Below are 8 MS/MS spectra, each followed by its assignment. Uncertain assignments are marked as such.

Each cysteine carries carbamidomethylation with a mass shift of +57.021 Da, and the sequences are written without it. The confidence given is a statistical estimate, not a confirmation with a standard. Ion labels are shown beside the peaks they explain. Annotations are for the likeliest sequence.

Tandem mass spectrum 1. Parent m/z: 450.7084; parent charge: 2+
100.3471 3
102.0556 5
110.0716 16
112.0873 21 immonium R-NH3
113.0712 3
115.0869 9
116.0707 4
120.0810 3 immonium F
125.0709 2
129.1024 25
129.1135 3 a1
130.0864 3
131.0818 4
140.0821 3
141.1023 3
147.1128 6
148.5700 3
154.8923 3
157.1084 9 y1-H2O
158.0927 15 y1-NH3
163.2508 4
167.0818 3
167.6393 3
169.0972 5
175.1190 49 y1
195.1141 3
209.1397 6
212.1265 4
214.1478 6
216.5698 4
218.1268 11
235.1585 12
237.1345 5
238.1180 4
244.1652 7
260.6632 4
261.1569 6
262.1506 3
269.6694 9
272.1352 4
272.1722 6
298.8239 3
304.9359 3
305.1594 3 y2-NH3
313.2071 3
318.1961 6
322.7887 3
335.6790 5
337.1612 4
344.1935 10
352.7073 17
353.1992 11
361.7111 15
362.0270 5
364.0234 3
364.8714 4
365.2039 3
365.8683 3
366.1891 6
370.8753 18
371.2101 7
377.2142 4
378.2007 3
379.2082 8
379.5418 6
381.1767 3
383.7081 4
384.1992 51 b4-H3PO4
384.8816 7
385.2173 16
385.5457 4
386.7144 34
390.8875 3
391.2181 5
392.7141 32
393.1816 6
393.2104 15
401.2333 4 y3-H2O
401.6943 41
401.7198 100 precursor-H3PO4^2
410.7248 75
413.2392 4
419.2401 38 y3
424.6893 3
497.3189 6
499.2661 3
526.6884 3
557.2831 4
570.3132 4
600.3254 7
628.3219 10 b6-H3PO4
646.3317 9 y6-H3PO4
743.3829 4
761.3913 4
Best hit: RASS[Phospho]PFR, probability 0.50; RAS[Phospho]SPFR, probability 0.50
Precursor neutral mass: 899.402 Da

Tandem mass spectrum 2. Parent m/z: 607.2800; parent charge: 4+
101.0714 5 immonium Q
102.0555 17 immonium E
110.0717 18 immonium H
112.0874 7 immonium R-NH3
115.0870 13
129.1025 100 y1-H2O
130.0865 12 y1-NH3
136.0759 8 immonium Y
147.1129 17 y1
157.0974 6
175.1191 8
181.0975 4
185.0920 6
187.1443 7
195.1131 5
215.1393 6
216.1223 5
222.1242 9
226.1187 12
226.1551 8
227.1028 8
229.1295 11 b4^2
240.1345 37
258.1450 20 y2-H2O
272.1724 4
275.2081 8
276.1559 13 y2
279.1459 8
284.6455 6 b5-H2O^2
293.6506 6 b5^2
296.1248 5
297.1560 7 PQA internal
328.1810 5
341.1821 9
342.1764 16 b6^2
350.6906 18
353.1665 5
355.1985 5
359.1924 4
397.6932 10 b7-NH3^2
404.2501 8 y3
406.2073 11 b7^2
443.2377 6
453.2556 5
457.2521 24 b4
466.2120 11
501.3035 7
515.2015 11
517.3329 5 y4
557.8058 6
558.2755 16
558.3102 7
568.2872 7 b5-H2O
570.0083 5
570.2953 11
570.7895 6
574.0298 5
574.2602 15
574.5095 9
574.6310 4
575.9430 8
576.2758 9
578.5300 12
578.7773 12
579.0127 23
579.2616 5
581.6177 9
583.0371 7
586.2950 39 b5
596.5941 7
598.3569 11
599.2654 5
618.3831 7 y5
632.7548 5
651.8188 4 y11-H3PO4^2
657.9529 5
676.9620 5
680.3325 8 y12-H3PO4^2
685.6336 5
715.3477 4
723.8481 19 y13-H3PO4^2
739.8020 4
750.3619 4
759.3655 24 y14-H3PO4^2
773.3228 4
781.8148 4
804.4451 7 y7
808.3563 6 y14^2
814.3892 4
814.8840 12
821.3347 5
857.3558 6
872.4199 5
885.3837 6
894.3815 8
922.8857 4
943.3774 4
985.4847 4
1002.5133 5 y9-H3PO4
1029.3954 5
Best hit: RKGDEPQASGYHS[Phospho]EGETLKEK, probability 0.95
PTMs: phosphorylation on S13
Mass error: -0.1 ppm
Precursor neutral mass: 2425.091 Da

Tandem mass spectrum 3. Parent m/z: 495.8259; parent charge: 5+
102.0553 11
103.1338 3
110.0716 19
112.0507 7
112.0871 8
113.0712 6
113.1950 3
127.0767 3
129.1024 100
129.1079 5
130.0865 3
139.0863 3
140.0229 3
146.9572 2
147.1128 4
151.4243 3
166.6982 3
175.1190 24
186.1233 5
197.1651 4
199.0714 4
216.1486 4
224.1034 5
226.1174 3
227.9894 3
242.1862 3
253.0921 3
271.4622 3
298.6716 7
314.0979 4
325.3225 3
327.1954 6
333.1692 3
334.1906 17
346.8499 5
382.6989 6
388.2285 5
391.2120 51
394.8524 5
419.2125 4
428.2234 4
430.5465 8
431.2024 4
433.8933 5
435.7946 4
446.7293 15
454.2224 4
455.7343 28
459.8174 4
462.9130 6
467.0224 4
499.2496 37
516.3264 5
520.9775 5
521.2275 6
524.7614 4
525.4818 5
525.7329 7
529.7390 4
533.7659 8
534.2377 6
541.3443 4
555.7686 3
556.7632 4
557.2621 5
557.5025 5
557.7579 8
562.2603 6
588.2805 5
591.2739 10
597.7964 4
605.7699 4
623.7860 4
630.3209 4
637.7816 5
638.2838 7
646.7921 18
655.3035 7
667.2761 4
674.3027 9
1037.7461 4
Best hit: no reliable match
Precursor neutral mass: 2474.093 Da

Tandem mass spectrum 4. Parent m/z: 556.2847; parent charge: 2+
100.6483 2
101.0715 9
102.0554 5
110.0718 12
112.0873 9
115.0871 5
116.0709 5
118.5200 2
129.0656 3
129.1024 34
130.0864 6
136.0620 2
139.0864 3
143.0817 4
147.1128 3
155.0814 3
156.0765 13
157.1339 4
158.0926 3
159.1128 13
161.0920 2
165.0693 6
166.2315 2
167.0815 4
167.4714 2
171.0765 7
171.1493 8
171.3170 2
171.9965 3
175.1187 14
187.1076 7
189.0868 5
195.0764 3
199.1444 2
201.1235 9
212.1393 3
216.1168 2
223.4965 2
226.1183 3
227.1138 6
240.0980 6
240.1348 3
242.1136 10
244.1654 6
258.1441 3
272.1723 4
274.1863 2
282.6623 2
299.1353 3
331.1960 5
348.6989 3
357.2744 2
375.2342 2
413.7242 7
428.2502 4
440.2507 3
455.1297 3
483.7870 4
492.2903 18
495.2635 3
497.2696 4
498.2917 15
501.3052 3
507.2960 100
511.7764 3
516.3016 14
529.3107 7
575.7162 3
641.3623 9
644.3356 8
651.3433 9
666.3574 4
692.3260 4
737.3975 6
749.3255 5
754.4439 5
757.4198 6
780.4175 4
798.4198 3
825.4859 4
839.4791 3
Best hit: unidentified
Precursor neutral mass: 1110.555 Da

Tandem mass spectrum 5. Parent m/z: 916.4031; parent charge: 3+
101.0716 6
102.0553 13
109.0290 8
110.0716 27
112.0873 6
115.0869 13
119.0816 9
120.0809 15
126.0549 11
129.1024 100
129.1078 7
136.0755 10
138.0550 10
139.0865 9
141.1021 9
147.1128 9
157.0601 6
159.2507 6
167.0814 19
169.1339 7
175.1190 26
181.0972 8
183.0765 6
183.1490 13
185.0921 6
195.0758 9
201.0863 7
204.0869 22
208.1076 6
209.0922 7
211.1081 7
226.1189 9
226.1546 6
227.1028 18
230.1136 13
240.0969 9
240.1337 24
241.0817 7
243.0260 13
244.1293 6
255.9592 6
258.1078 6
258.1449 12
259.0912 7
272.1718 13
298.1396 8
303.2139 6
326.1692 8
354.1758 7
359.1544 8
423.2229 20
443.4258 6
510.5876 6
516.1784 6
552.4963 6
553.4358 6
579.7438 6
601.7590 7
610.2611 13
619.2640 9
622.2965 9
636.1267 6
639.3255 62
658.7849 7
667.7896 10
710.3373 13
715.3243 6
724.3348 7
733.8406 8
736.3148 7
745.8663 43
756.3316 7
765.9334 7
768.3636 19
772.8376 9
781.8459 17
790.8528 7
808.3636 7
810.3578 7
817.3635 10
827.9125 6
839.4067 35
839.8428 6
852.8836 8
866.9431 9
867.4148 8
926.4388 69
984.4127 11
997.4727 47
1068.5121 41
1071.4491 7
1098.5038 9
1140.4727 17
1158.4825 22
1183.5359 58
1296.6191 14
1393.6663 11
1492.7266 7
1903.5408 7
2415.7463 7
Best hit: unidentified
Precursor neutral mass: 2746.187 Da

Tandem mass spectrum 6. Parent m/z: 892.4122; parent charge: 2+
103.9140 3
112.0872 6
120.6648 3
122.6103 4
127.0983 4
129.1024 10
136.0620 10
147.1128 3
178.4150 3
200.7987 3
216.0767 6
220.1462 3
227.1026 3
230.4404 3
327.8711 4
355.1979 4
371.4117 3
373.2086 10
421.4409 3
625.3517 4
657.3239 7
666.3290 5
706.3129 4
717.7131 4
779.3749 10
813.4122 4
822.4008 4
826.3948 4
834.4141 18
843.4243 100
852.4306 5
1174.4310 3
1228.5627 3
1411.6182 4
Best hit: none found
Precursor neutral mass: 1782.810 Da

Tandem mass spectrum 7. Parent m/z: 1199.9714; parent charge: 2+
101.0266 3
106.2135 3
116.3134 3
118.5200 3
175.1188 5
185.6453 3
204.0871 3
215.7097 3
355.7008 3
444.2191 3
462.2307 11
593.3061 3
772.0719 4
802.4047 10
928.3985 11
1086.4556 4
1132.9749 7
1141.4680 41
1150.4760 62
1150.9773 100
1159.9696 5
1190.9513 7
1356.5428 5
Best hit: no confident match
Precursor neutral mass: 2397.928 Da

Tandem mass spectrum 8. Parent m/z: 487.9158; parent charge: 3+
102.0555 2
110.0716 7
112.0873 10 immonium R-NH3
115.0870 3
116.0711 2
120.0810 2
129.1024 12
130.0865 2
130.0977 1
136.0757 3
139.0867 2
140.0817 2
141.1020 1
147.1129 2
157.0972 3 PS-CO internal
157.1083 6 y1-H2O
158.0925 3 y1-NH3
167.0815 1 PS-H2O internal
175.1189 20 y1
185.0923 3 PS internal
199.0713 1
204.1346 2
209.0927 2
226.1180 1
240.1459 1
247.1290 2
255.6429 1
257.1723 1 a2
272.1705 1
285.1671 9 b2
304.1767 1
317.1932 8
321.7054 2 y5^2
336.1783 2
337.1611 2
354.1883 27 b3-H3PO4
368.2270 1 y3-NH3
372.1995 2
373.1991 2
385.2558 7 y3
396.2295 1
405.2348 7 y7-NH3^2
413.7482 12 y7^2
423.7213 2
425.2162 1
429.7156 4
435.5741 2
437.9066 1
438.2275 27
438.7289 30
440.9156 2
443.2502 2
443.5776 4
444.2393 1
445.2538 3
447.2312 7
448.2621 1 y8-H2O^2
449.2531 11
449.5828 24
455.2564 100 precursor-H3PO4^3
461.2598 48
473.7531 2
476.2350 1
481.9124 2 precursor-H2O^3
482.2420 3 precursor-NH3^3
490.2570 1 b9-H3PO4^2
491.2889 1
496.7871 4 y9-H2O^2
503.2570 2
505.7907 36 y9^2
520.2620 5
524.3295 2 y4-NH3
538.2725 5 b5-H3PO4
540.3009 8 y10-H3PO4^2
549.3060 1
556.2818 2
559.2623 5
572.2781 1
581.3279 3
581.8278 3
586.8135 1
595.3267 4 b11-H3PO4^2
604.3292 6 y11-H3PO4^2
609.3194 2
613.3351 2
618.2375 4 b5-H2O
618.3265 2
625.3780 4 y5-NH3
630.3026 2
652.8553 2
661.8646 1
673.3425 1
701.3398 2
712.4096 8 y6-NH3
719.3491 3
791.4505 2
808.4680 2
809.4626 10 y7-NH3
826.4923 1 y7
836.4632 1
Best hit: RQS[Phospho]PSPSTRPIR, probability 0.65; RQSPS[Phospho]PSTRPIR, probability 0.35
Precursor neutral mass: 1460.726 Da

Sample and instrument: Organism: Homo sapiens. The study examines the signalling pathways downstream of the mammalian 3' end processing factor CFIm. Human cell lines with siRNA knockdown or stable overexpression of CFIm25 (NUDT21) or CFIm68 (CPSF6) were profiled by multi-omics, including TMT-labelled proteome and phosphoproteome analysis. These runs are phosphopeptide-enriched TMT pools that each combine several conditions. Mass spectrometer: Q Exactive HF.